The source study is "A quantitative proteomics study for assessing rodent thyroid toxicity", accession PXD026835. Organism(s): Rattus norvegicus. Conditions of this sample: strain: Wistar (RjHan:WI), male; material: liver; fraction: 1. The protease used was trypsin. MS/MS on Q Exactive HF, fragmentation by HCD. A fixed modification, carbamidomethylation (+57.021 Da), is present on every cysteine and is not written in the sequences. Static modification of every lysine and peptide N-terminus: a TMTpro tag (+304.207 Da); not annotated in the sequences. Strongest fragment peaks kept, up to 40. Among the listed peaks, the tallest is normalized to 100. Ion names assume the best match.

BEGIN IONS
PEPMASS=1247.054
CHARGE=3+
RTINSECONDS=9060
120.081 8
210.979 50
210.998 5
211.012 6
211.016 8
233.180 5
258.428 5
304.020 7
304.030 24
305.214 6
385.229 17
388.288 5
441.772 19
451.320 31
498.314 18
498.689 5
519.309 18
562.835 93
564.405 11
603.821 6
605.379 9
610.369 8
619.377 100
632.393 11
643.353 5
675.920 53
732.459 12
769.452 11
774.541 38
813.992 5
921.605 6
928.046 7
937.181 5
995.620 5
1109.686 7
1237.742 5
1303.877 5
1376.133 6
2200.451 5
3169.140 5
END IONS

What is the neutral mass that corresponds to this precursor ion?
Neutral mass = 3 × (m/z − 1.00728) = 3738.140 Da.

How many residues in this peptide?
27 residues long.

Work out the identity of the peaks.
120.081 imm F, 305.214 whole tag, 385.229 b4++, 441.772 b5++, 451.320 y1, 498.314 b6++, 519.309 b2, 562.835 b7++, 564.405 y2, 610.369 b8-H2O++, 619.377 b8++, 632.393 b3, 675.920 b9++, 732.459 b10++, 769.452 b4, 774.541 y4, 813.992 b11++, 921.605 y5, 928.046 b13++, 995.620 b6, 1109.686 y7, 1237.742 b8

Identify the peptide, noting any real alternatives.
VDIHLLELLLYVEEFDASLLTSFPLLK (prob. 99%)